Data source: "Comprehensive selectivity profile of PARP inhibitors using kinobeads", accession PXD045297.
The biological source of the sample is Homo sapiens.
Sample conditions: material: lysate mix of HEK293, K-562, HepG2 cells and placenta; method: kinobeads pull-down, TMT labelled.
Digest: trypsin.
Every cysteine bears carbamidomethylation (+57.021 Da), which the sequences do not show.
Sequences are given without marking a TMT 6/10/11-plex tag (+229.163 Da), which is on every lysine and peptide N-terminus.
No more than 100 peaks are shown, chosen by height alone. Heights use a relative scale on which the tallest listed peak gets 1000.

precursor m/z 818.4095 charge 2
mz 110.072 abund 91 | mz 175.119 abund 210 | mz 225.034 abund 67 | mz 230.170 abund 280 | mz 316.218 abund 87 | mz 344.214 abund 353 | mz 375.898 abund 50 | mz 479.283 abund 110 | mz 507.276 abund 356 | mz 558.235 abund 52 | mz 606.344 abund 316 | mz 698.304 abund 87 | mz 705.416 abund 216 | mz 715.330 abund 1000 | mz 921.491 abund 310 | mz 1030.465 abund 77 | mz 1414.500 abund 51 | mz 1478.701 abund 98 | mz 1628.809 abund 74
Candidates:
1. NYVVTDHGSCVR	firm
Elemental formula: C66[13C]4H111N20[15N]O22S; Calculated monoisotopic mass: 1634.8038 Da; Share of listed intensity explained: 90%; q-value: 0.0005; From protein: Epidermal growth factor receptor (EGFR, P00533); Taxon: Homo sapiens; Order taken from the database: T5-D6, H7-V11
What each peak is:
110.072  immonium H
175.119  y1
230.170  cleaved tag
316.218  a1
344.214  b1
479.283  a2
507.276  b2
606.344  b3
698.304  y6-NH3
705.416  b4
715.330  y6
921.491  b6
1030.465  y9